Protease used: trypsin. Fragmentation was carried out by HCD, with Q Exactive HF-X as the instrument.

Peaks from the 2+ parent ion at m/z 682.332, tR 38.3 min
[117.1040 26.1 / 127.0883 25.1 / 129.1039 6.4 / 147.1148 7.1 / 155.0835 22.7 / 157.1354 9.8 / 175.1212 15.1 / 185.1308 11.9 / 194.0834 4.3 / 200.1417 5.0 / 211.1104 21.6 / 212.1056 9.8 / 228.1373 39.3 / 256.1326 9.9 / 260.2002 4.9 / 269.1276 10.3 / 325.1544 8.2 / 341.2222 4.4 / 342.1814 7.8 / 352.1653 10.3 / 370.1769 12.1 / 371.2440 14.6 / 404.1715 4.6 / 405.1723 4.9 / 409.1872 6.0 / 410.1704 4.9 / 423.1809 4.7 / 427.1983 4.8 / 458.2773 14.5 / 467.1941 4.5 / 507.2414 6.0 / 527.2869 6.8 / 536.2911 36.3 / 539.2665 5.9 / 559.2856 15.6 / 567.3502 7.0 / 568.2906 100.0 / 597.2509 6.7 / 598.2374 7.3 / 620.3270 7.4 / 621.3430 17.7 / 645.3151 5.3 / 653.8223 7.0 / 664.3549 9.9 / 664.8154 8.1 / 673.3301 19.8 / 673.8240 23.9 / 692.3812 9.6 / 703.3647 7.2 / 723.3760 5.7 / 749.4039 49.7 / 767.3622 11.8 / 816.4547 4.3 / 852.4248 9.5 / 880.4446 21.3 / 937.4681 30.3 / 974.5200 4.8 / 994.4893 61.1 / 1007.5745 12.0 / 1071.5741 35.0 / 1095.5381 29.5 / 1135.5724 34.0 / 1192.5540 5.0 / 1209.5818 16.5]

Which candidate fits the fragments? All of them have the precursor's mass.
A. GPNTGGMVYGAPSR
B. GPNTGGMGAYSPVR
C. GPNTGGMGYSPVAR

The answer is B. Count of matched b and y ions: 12 for A, 16 for B and 13 for C.

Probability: 99%
Assignments:
  175.1212 y(1)
  371.2440 y(3)
  458.2773 y(4)
  621.3430 y(5)
  692.3812 y(6)
  749.4039 y(7)
  880.4446 y(8)
  937.4681 y(9)
  994.4893 y(10)
  1095.5381 y(11)
  1209.5818 y(12)
  653.8223 y(13)^2
  155.0835 b(2)
  269.1276 b(3)
  370.1769 b(4)
  427.1983 b(5)
  539.2665 y(11)-H2O^2
  1192.5540 y(12)-NH3
  645.3151 y(13)-NH3^2
  352.1653 b(4)-H2O
  409.1872 b(5)-H2O
  410.1704 b(5)-NH3
  467.1941 b(6)-NH3
  597.2509 b(7)-H2O
  598.2374 b(7)-NH3
  127.0883 a(2)
  342.1814 a(4)
  673.3301 precursor-H2O^2
  673.8240 precursor-NH3^2
  212.1056 internal-PN